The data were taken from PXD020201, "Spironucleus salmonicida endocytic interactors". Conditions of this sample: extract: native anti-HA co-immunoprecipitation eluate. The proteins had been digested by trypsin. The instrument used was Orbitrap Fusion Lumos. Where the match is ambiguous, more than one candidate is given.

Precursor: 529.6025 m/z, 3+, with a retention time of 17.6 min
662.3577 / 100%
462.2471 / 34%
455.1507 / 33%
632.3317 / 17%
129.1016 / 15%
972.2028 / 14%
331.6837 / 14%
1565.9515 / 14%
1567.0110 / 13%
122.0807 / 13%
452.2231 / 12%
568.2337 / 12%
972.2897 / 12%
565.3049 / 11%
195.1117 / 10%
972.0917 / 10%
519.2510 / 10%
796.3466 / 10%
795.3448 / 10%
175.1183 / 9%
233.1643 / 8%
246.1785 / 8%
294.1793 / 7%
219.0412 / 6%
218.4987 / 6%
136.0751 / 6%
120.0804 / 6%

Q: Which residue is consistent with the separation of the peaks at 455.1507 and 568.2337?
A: Observed 113.0830, residue mass 113.0841, matched to leucine or isoleucine (L/I).

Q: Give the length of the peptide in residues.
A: 13 residues long.

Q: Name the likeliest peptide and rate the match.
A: DSHDLKTQPLYNR - 99%

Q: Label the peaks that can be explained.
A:
y5 662.3577
y11 3+ 462.2471
b4 455.1507
y5 2+ 331.6837
y3 452.2231
b5 568.2337
y4 565.3049
y1 175.1183
Imm-Y 136.0751